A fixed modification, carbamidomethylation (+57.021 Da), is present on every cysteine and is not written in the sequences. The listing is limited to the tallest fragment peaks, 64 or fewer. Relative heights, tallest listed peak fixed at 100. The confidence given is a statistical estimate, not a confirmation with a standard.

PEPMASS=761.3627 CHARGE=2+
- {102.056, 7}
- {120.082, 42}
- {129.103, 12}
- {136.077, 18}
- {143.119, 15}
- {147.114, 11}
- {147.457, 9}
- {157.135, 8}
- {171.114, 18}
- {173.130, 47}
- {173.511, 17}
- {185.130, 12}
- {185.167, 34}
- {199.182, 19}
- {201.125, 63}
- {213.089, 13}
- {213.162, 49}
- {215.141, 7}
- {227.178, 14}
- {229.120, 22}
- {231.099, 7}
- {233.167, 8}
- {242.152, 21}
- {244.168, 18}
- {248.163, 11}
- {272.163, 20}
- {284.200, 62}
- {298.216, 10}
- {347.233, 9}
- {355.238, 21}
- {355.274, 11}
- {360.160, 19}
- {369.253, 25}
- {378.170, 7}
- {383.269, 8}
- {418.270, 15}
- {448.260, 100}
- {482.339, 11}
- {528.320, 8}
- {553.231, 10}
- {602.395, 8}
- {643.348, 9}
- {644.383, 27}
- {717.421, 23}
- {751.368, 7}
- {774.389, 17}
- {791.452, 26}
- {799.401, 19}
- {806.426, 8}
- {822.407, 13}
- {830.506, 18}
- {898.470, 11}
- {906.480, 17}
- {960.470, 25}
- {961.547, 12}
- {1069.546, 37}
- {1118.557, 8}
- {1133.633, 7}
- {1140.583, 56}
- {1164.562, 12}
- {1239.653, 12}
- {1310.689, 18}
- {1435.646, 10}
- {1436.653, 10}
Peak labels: 147.114 is y1 +K | 244.168 is y2 +P | 528.320 is y5 +VGQ | 643.348 is y6 +D | 774.389 is y7 +M | 960.470 is y8 +W | 1164.562 is y10 +GF | 229.120 is b2 +DL | 129.103 is y1-H2O | 201.125 is a2 | 102.056 is imm E | 120.082 is imm F
Interpretation: DLEGFWMDVGQPK
Conf.: near certain
Runners-up: -
Mods: none | Formula: C69H100N16O21S | Calculated monoisotopic mass: 1520.6970 Da | Intensity explained: 20% | Cleavages seen: 8 of 12 | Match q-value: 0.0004 | Protein: Mannose-1-phosphate guanyltransferase (PSA1, P41940) | Location: 212-224 | Precursor neutral mass: 1520.711 Da | Peptide ends: one end was not made by the enzyme

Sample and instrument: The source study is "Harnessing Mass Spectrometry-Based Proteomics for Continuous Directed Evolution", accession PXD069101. Species sampled: Saccharomyces cerevisiae. Recorded for this sample: method: nano C18 LC, Orbitrap Fusion DDA, label-free. enzyme=trypsin. The technique used to fragment the peptides was HCD.